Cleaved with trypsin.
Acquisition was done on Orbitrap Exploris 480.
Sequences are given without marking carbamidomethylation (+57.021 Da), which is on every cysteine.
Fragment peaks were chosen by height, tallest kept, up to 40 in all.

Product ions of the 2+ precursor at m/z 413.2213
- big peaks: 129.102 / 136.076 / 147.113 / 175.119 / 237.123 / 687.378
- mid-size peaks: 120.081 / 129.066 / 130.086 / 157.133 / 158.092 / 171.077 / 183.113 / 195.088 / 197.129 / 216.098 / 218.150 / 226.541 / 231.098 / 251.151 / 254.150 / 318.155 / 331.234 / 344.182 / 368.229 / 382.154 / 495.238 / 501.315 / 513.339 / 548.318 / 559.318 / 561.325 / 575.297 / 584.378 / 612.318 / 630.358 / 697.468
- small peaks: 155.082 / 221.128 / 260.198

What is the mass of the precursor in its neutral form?
Taking the proton mass 1.00728 off the m/z and then multiplying by 2 gives 824.428 Da.

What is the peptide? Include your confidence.
TYTELAK 95%

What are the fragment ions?
129.102 [y1-18]; 237.123 [a2]; 136.076 [Y immonium]; 147.113 [y1]; 130.086 [y1-17]; 561.325 [y5]; 218.150 [y2]; 331.234 [y3]; 344.182 [int(TEL)]

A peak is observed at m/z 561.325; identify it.
m/z: 561.325 | Ion: y5 | Description: the last 5 residues (TELAK), charge 1+

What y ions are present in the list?
y1, y2, y3 and y5.